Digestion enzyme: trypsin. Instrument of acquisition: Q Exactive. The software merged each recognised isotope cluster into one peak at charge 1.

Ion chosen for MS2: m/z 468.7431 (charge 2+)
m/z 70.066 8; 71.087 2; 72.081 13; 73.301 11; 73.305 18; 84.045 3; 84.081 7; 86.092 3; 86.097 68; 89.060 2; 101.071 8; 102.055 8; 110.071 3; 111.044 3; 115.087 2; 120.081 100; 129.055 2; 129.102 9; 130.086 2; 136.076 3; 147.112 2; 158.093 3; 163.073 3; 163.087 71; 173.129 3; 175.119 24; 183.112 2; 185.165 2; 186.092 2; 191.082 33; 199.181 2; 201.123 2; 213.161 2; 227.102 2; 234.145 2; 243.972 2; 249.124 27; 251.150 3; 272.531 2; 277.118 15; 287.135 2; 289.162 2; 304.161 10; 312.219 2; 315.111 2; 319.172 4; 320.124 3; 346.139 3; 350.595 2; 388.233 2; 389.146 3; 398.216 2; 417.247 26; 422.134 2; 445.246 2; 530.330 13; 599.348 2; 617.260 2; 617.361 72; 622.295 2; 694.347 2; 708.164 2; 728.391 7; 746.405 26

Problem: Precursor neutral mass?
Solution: The m/z less the proton mass (1.00728), all multiplied by 2, is 935.472 Da.

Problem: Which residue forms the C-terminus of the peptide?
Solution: Arginine, i.e. R.

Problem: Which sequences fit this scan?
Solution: [Carbamyl]-FESLLER (0.85)

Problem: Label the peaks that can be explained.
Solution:
84.045 imm(E-H2O)
86.097 imm(L/I)
102.055 imm(E)
120.081 imm(F)
158.093 y1-NH3
163.087 a1
173.129 int(SL-CO)
175.119 y1
183.112 int(SL-H2O)
191.082 b1
201.123 int(SL)
287.135 y2-NH3
304.161 y2
320.124 b2
389.146 b3-H2O
417.247 y3
530.330 y4
599.348 y5-H2O
617.361 y5
728.391 y6-H2O
746.405 y6

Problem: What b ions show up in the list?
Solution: b1 and b2.

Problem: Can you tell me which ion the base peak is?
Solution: The signal at m/z 120.081 is annotated imm(F): the immonium ion of phenylalanine.